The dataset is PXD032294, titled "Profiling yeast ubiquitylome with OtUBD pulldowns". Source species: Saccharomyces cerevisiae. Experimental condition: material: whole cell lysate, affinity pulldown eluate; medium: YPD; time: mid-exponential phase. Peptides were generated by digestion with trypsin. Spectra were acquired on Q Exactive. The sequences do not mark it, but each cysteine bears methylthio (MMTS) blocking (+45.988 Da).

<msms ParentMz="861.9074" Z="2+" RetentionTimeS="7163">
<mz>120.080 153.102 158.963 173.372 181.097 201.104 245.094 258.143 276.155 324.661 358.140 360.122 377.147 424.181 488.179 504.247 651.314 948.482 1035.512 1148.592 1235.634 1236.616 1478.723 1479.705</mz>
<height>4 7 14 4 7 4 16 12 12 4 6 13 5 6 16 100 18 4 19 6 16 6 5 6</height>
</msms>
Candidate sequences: {"PM(+15.99)DQSISSPLFPMEK": "99%"}
PTMs: oxidation on M2
Chemical formula: C75H119N17O25S2
Calculated monoisotopic mass: 1721.8004 Da
Matched intensity: 84%
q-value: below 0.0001
Source protein: Arrestin-related trafficking adapter 3 (ALY2, P47029)
Measured neutral mass: 1721.800 Da
Order taken from the database: P1-M2, S8-L10, P12-M13, E14-K15
Peak assignments: 276.155 [y2], 504.247 [y4], 651.314 [y5], 948.482 [y8], 1035.512 [y9], 1148.592 [y10], 1235.634 [y11], 1478.723 [y13], 245.094 [b2], 360.122 [b3], 488.179 [b4], 258.143 [y2-H2O], 181.097 [b2-CH4SO], 424.181 [b4-CH4SO], 358.140 [internal PME], 120.080 [imm F]